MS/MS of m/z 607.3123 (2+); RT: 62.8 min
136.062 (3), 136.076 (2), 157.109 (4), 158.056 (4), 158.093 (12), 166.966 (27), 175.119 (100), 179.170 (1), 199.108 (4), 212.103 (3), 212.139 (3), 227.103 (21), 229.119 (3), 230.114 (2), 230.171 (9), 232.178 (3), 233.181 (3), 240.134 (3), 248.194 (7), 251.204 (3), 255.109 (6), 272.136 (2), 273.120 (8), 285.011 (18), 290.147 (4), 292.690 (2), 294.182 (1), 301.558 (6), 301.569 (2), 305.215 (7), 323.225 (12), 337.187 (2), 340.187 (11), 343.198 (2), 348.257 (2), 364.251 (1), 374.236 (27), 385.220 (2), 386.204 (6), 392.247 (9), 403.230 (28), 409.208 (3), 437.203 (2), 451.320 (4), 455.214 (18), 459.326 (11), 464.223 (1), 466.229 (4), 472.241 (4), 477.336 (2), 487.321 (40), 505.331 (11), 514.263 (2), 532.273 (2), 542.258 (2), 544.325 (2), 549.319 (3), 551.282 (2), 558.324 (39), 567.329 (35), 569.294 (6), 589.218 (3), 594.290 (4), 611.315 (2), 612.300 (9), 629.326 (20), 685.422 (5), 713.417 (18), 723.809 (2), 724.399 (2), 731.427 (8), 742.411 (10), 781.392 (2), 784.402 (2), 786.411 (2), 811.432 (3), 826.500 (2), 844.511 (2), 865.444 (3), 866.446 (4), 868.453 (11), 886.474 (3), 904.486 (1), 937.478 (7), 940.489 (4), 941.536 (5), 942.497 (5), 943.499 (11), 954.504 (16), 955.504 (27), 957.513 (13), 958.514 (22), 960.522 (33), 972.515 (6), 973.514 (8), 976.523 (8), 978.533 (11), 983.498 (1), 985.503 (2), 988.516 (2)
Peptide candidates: {"(+304.21)-S(+79.97)LPELDR": "confident"}
Modifications: a TMTpro tag on the N-terminus and phosphorylation on S1
Intensity explained: 41%
Bond coverage: 6 of 6
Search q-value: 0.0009
Neutral mass: 1212.610 Da
Identified fragments: y1-H2O at 157.109; y1-NH3 at 158.093; y1 at 175.119; y2-H2O at 272.136; y2-NH3 at 273.120; y2 at 290.147; cleaved tag at 305.215; int. LPE at 340.187; y3-H2O at 385.220; y3-NH3 at 386.204; y3 at 403.230; int. PELD at 455.214; b2-H3PO4 at 487.321; y4-H2O at 514.263; y4 at 532.273; parent-H3PO4++ at 558.324; y5-H2O at 611.315; y5-NH3 at 612.300; y5 at 629.326; b4-H3PO4 at 713.417; y6-H2O at 724.399; y6 at 742.411; b5-H3PO4 at 826.500; b6-H3PO4 at 941.536

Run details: The origin of the sample is Mus musculus. The digestion used trypsin. Acquisition details: instrument Q Exactive HF, fragmentation HCD.